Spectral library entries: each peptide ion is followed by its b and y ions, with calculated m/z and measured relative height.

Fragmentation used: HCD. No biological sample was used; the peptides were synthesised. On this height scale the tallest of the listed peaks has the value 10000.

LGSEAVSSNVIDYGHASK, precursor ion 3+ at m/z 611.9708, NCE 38
147.113 [3374] "y1"
171.113 [6353] "b2"
234.145 [1851] "y2"
258.145 [2678] "b3"
305.182 [1869] "y3"
331.666 [739] "y6^2"
387.187 [959] "b4"
389.180 [599] "y7^2"
442.241 [3767] "y4"
445.722 [450] "y8^2"
458.225 [1376] "b5"
499.262 [4268] "y5"
557.293 [828] "b6"
644.325 [1294] "b7"
662.326 [7480] "y6"
777.353 [10000] "y7"
845.400 [914] "b9"
890.437 [8364] "y8"
989.505 [1874] "y9"
1103.548 [1074] "y10"
1190.580 [1272] "y11"
1277.612 [3037] "y12"
1376.680 [517] "y13"

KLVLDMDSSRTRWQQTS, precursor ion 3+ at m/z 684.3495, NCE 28
106.050 [89] "y1"
207.098 [134] "y2"
242.186 [688] "b2"
335.156 [65] "y3"
341.255 [609] "b3"
454.339 [223] "b4"
569.366 [223] "b5"
575.292 [76] "y9^2"
618.808 [2397] "y10^2"
676.321 [186] "y11^2"
741.841 [2024] "y12^2"
794.917 [67] "b13^2"
799.355 [2074] "y13^2"
815.433 [372] "b7"
855.897 [4944] "y14^2"
858.946 [114] "b14^2"
905.431 [10000] "y15^2"
906.443 [1766] "y7"
961.973 [6274] "y16^2"

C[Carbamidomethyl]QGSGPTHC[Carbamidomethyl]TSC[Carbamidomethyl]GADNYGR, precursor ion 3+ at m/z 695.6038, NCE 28
175.119 [152] "y1"
232.140 [204] "y2"
289.096 [2810] "b2"
346.118 [618] "b3"
395.204 [172] "y3"
433.150 [429] "b4"
456.685 [507] "y8^2"
490.171 [151] "b5"
493.184 [217] "b9^2"
500.201 [148] "y9^2"
509.247 [1010] "y4"
543.708 [188] "b10^2"
624.274 [827] "y5"
695.311 [5420] "y6"
699.270 [861] "y12^2"
752.332 [1578] "y7"
798.320 [1339] "y14^2"
826.831 [2676] "y15^2"
870.347 [1318] "y16^2"
898.857 [10000] "y17^2"
912.363 [1255] "y8"
999.395 [975] "y9"
1100.443 [903] "y10"
1260.473 [618] "y11"

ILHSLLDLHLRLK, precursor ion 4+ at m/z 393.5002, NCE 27
147.113 [1294] "y1"
227.175 [948] "b2"
260.197 [723] "y2"
260.513 [557] "y6^3"
333.724 [4155] "y5^2"
364.234 [1024] "b3"
390.266 [8135] "y6^2"
416.298 [814] "y3"
437.935 [1006] "b11^3"
447.780 [3750] "y7^2"
448.942 [9014] "y11^3"
451.266 [1461] "b4"
475.629 [580] "b12^3"
486.637 [9609] "y12^3"
504.322 [4619] "y8^2"
529.382 [4846] "y4"
560.864 [1394] "y9^2"
564.350 [934] "b5"
604.380 [10000] "y10^2"
666.441 [2202] "y5"
672.909 [928] "y11^2"
779.525 [497] "y6"
792.461 [513] "b7"
894.552 [949] "y7"

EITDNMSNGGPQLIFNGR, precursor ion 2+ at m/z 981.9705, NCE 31
175.119 [1011] "y1"
232.140 [2118] "y2"
243.134 [866] "b2"
344.182 [256] "b3"
346.183 [2703] "y3"
493.252 [10000] "y4"
573.251 [491] "b5"
606.336 [5068] "y5"
704.292 [850] "b6"
719.420 [2179] "y6"
944.531 [4314] "y8"
1001.553 [3479] "y9"
1058.574 [6045] "y10"
1172.617 [4277] "y11"
1259.649 [7900] "y12"
1390.690 [2391] "y13"
1504.733 [1107] "y14"
1619.760 [576] "y15"
1720.807 [901] "y16"

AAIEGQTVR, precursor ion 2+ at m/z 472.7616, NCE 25
143.081 [1541] "b2"
175.119 [394] "y1"
256.166 [1948] "b3"
274.187 [243] "y2"
280.661 [10] "y5^2"
345.182 [101] "y6^2"
375.235 [626] "y3"
385.208 [765] "b4"
401.725 [5190] "y7^2"
437.243 [452] "y8^2"
442.230 [151] "b5"
503.294 [583] "y4"
560.315 [8140] "y5"
570.288 [66] "b6"
671.336 [506] "b7"
689.358 [10000] "y6"
770.404 [18] "b8"
802.442 [2893] "y7"
873.479 [219] "y8"

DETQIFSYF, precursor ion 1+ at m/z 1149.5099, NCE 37
166.086 [239] "y1"
245.077 [10000] "b2"
329.150 [673] "y2"
346.124 [3005] "b3"
474.183 [1234] "b4"
587.267 [676] "b5"